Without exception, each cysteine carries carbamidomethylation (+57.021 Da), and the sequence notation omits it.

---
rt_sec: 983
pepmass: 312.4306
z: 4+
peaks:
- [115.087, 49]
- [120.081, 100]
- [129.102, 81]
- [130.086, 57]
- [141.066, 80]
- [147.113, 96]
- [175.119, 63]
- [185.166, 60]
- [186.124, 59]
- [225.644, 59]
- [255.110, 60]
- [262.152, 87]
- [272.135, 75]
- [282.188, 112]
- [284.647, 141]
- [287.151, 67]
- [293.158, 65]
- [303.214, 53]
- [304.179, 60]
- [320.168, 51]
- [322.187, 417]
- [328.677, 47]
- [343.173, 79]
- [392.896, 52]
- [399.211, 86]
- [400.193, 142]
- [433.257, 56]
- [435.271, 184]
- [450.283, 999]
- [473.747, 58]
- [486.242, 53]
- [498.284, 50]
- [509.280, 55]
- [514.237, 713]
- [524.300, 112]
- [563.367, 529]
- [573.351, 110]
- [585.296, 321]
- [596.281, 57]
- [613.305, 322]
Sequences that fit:
  ADRAGNVIFRK: 0.99
PTMs: none
Chemical formula: C54H91N19O15
Error: -0.7 ppm
Share of listed intensity explained: 41%
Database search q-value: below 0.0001
Precursor neutral mass: 1245.693 Da
Stretches of unproven order: A1-R3, A4-V7
Ions assigned:
  120.08 imm F
  129.10 y1-H2O
  130.09 y1-NH3
  147.11 y1
  225.64 y3 2+
  282.19 y4 2+
  303.21 y2
  343.17 b3
  399.21 internal-RAGN
  400.19 internal-DRAG
  433.26 y3-NH3
  450.28 y3
  563.37 y4

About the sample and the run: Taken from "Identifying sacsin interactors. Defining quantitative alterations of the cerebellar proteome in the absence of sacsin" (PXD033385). Species in the dataset: Homo sapiens and Mus musculus. Recorded for this sample: strain: C57BL/6; material: cerebellum; genotype: Sacs knockout; extract: whole tissue lysate (8 M urea); method: Orbitrap Exploris 480. Protease used: trypsin. The data were collected using HCD fragmentation.